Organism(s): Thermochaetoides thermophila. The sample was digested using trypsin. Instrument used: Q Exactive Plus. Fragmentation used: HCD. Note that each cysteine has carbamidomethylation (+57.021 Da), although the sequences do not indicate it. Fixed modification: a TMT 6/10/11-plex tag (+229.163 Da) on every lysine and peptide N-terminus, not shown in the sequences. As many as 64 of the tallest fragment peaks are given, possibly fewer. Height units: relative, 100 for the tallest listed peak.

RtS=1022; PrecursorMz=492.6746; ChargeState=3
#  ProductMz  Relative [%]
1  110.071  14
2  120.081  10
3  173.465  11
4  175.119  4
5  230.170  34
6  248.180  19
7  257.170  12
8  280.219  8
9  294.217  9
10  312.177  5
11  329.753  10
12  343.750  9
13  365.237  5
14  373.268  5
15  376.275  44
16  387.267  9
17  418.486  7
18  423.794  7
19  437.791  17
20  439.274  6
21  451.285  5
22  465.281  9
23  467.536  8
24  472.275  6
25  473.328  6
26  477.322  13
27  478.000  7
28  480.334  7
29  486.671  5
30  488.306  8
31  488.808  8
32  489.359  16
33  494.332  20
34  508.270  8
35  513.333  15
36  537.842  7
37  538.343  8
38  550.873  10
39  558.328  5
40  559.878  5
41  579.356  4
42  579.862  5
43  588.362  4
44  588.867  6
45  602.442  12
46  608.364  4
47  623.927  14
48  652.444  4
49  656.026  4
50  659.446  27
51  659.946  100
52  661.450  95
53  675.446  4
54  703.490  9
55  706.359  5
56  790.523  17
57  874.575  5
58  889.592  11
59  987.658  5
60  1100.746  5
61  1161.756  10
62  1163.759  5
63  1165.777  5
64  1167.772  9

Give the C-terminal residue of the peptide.
Lysine, symbol K.

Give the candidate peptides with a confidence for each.
- KVSTLIK: confident

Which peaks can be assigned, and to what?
[(376.28, "y1"), (489.36, "y2"), (602.44, "y3"), (703.49, "y4"), (790.52, "y5"), (889.59, "y6"), (294.22, "b1(2+)"), (343.75, "b2(2+)"), (387.27, "b3(2+)"), (874.58, "b4"), (437.79, "b4(2+)"), (987.66, "b5"), (494.33, "b5(2+)"), (1100.75, "b6"), (550.87, "b6(2+)"), (486.67, "precursor-H2O(3+)"), (230.17, "whole tag")]

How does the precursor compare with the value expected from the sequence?
Referenced to the computed m/z of 492.6758, the error is -2.4 ppm.

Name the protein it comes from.
Uncharacterized protein (CTHT_0021640, G0S3L0, Chaetomium thermophilum), residues 99 to 105.